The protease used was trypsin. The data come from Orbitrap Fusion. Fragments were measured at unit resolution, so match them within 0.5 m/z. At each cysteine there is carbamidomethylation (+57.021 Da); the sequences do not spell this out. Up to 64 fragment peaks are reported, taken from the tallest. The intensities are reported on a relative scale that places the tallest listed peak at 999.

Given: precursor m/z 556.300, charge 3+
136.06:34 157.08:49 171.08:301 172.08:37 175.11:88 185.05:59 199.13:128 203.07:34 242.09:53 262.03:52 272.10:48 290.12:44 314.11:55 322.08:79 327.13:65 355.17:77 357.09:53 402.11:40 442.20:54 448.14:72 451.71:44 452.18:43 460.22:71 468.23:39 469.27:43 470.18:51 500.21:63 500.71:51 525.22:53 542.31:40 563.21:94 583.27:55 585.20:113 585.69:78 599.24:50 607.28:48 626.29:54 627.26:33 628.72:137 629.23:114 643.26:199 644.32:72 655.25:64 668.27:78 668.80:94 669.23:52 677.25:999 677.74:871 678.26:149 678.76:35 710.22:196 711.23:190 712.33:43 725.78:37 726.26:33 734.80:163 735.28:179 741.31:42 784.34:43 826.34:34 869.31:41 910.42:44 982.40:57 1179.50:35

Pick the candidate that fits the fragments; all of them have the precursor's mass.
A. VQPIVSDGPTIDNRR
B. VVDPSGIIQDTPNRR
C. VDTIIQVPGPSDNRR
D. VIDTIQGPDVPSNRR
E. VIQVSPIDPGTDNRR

B
The number of matched b and y ions is 2 for A, 14 for B, 4 for C, 5 for D and 2 for E.

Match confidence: 0.99
Ion assignments:
a(2)	171.08
y(1)	175.11
b(2)	199.13
b(3)	314.11
y(8)^2	500.21
y(4)	542.31
b(11)^2	563.21
y(10)^2	585.20
y(5)-17	626.29
y(11)^2	628.72
y(5)	643.26
y(5) 13C	644.32
b(7)	668.27
y(12)^2	677.25
y(13)^2	735.28
y(6)-17	741.31
y(14)^2	784.34